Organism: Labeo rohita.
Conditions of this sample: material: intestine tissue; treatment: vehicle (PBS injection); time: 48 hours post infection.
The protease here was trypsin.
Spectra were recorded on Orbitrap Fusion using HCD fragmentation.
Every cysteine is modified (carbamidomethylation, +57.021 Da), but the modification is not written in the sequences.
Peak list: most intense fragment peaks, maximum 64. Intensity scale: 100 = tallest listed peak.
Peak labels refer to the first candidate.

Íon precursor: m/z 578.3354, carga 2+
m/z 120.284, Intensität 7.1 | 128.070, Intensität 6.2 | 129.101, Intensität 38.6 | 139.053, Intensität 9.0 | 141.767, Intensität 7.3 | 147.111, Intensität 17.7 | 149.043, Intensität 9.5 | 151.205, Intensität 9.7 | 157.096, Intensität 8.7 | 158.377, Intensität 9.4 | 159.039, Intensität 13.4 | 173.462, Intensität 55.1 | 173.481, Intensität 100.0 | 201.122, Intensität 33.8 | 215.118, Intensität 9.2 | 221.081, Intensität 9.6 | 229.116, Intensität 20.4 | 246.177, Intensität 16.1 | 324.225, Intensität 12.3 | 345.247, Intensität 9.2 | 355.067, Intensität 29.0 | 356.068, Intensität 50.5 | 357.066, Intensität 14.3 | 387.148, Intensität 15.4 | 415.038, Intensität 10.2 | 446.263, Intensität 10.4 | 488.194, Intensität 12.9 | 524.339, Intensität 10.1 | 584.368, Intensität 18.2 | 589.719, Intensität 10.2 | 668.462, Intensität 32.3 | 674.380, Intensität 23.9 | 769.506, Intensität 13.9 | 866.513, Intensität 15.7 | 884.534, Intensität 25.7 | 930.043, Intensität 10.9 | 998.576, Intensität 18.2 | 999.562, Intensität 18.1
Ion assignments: 147.111 [y1]; 246.177 [y2]; 345.247 [y3]; 668.462 [y6]; 769.506 [y7]; 884.534 [y8]; 159.039 [b1]; 387.148 [b3]; 488.194 [b4]; 129.101 [y1-H2O]; 866.513 [y8-H2O]; 324.225 [int(PIL)]
Peptide call: (carb)-DLDTPILVVK, 90%
Modifications: carbamylation on the N-terminus
Monoisotopic mass: 1154.6547 Da
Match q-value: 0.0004
Measured neutral mass: 1154.656 Da
Residues the ladder does not order: P5-L7